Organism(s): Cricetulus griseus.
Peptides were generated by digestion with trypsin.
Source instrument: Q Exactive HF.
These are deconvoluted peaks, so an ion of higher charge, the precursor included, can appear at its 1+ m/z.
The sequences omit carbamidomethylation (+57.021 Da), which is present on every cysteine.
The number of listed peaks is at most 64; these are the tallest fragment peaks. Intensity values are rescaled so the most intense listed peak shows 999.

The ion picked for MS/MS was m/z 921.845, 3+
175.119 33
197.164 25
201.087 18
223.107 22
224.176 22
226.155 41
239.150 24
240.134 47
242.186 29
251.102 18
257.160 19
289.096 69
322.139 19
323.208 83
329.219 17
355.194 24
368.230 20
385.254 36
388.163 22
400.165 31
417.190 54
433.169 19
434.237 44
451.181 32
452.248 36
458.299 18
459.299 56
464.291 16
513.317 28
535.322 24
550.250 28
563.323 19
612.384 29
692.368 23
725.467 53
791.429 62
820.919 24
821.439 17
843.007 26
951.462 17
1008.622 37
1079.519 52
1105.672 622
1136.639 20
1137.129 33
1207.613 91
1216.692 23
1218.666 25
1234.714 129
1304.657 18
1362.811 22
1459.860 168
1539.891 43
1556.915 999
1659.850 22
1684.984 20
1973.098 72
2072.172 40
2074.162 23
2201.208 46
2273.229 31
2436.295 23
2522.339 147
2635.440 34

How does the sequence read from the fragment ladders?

The neutral mass calculated from the precursor m/z 921.845 and charge 3+ is 2762.513 Da.

y series, C-terminal end first, starting from the mass of water plus a proton (19.018):
y1 175.119: +156.101 = R
y3 385.254: +210.135 = a mass that would fit L/I + P
y4 513.317: +128.063 = Q
y5 612.384: +99.067 = V
y6 725.467: +113.083 = L/I
y(n) 1008.622: +283.155 = a gap of unknown composition
y(n) 1105.672: +97.050 = P
y(n) 1234.714: +129.042 = E
y(n) 1362.811: +128.097 = K
y(n) 1459.860: +97.049 = P
y(n) 1556.915: +97.055 = P
y(n) 1973.098: +416.183 = a gap of unknown composition
y(n) 2072.172: +99.074 = V
y(n) 2201.208: +129.036 = E
y(n) 2522.339: +321.131 = a gap of unknown composition
y(n) 2635.440: +113.101 = L/I
Step from the last y ion to MH+: 128.08 = K

b ladder as read from the N-terminus, with a proton (1.007) as the base:
b2 242.186: +241.179 = a mass that would fit K + L/I
b3 329.219: +87.033 = S
b5 563.323: +234.104 = a mass that would fit A + Y, or F + S, or H + P
b6 692.368: +129.045 = E
b7 791.429: +99.061 = V
b8 951.462: +160.033 = C(+57.02)
b9 1079.519: +128.057 = Q
b10 1207.613: +128.094 = K
b11 1304.657: +97.044 = P

Sequence with mass gaps: KLS[234.104 Da]EVCQKPPKEP[283.155 Da]LVQ[210.135 Da]R. L stands for leucine or isoleucine, which have the same mass.

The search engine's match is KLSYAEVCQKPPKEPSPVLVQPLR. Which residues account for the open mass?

The gap of 234.104 is YA, calculated 234.100.
The gap of 283.155 is SPV, calculated 283.153.
The gap of 210.135 is PL, calculated 210.137.
The whole peptide comes to 2762.515 Da, against 2762.513 measured.

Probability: 0.99
Ion assignments:
m/z 175.119: y1
m/z 201.087: int. AE
m/z 223.107: int. SY-CO
m/z 224.176: b2-H2O
m/z 226.155: int. KP
m/z 242.186: b2
m/z 251.102: int. SY
m/z 257.160: y4++
m/z 289.096: int. CQ
m/z 322.139: int. SYA
m/z 323.208: int. KPP
m/z 329.219: b3
m/z 368.230: y3-NH3
m/z 385.254: y3
m/z 388.163: int. VCQ
m/z 417.190: int. CQK
m/z 451.181: int. SYAE
m/z 452.248: int. PPKE
m/z 513.317: y4
m/z 535.322: a5
m/z 563.323: b5
m/z 612.384: y5
m/z 692.368: b6
m/z 725.467: y6
m/z 791.429: b7
m/z 820.919: b14-H2O++
m/z 843.007: y15++
m/z 951.462: b8
m/z 1008.622: y9
m/z 1079.519: b9
m/z 1105.672: y10
m/z 1136.639: y20++
m/z 1207.613: b10
m/z 1216.692: y11-H2O
m/z 1234.714: y11
m/z 1304.657: b11
m/z 1362.811: y12
m/z 1459.860: y13
m/z 1539.891: y14-NH3
m/z 1556.915: y14
m/z 1973.098: y17
m/z 2072.172: y18
m/z 2201.208: y19
m/z 2522.339: y22
m/z 2635.440: y23